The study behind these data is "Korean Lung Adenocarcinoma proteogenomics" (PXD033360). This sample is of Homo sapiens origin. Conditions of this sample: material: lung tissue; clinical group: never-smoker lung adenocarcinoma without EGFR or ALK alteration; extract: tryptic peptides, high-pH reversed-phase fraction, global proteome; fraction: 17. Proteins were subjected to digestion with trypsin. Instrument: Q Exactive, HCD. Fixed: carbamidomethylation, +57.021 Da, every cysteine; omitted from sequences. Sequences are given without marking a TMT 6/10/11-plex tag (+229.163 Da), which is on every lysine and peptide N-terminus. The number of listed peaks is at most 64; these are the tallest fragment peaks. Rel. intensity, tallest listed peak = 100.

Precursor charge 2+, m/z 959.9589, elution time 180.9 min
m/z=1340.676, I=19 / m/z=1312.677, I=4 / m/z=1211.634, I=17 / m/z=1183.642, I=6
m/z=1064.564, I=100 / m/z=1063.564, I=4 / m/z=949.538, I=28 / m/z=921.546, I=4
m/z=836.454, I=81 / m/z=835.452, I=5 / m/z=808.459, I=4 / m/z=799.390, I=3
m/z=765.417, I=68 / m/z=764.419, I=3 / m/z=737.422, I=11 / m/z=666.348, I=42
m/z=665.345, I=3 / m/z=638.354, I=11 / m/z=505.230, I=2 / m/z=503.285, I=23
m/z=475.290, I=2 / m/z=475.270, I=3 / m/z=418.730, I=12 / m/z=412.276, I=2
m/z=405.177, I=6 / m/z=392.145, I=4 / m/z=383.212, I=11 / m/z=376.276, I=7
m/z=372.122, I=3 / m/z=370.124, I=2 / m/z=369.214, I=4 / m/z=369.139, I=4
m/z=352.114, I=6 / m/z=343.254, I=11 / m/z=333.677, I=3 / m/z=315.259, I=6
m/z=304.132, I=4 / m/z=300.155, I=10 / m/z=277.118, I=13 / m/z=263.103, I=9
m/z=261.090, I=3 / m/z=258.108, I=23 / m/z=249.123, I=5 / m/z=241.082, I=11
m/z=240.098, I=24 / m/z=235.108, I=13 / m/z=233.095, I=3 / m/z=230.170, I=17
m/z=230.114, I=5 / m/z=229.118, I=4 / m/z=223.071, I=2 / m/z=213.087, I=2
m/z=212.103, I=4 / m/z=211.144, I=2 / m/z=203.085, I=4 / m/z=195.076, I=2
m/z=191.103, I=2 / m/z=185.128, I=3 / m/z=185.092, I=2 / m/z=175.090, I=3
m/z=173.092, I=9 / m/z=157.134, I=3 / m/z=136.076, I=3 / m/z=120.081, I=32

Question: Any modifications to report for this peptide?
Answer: No, none.

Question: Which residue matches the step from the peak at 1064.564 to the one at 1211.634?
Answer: That is a gap of 147.070, so it matches phenylalanine (F) (residue mass 147.068).

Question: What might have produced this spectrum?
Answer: LCYVALDFEQEMAT - 99%

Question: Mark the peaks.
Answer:
191.103 y2
343.254 b1
503.285 b2
666.348 b3
765.417 b4
836.454 b5
949.538 b6
1064.564 b7
1211.634 b8
1340.676 b9
173.092 y2-H2O
304.132 y3-H2O
315.259 a1
475.290 a2
638.354 a3
737.422 a4
808.459 a5
921.546 a6
1183.642 a8
1312.677 a9
157.134 int AL-CO
175.090 int MA-CO
185.128 int AL
203.085 int MA
229.118 int LD
230.114 int EQ-CO
233.095 int EM-CO
235.108 int DF-CO
240.098 int EQ-H2O
249.123 int FE-CO
258.108 int EQ
261.090 int EM
263.103 int DF
277.118 int FE
300.155 int ALD
392.145 int DFE
405.177 int FEQ
505.230 int LDFE
120.081 F immonium
136.076 Y immonium
230.170 cleaved tag

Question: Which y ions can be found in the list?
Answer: y2.

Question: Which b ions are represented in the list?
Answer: b1, b2, b3, b4, b5, b6, b7, b8 and b9.

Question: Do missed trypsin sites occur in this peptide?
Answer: Zero.